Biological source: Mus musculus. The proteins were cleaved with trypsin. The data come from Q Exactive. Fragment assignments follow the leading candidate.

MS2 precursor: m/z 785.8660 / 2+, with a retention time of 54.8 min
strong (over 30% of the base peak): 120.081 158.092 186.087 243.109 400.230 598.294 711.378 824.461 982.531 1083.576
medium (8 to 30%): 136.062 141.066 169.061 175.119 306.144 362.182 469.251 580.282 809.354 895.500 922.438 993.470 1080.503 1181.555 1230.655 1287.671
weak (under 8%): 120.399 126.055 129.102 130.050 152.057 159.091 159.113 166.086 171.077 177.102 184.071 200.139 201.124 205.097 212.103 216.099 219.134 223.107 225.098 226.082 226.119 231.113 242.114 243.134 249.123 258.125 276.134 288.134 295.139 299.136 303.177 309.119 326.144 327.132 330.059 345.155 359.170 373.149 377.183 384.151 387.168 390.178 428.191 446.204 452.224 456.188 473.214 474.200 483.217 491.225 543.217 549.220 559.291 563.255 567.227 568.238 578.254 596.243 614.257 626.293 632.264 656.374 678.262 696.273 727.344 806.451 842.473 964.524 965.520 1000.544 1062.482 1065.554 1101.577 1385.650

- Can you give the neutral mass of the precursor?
  Take the m/z, subtract 1.00728, multiply what remains by 2, and you get 1569.717 Da.

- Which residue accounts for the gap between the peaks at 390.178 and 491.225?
  Gap: 101.047 | Match: threonine (T) | Residue mass: 101.048

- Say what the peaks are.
  y(1) +R at 175.12; y(2) +Q at 303.18; y(3) +P at 400.23; y(4) +S[+79.9663] at 567.23; y(5) +E at 696.27; y(6) +L at 809.35; y(7) +L at 922.44; y(8) +A at 993.47; y(9) +S at 1080.50; y(10) +T at 1181.56; y(12) +GF at 1385.65; b(2) +NA at 186.09; b(3) +G at 243.11; b(4) +F at 390.18; b(5) +T at 491.23; b(6) +S at 578.25; y(4)-H3PO4 at 469.25; y(4)-H2O at 549.22; y(5)-H3PO4 at 598.29; y(5)-H2O at 678.26; y(6)-H3PO4 at 711.38; y(7)-H3PO4 at 824.46; y(8)-H3PO4 at 895.50; y(9)-H3PO4 at 982.53; y(10)-H3PO4 at 1083.58; y(11)-H3PO4 at 1230.66; y(12)-H3PO4 at 1287.67; b(2)-NH3 at 169.06; b(3)-H2O at 225.10; b(3)-NH3 at 226.08; b(4)-NH3 at 373.15; b(5)-H2O at 473.21; b(5)-NH3 at 474.20; b(7)-NH3 at 632.26; a(2) at 158.09; a(4) at 362.18; internal GF-CO at 177.10; internal GF at 205.10; internal PQ at 226.12; internal FT-H2O at 231.11; internal LE at 243.13; internal FT at 249.12; internal AGF at 276.13; internal GFT-H2O at 288.13; internal GFT at 306.14; internal AGFT at 377.18; imm(F) at 120.08

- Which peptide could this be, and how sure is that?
    NAGFTSALLES[+79.9663]PQR | firm, 99%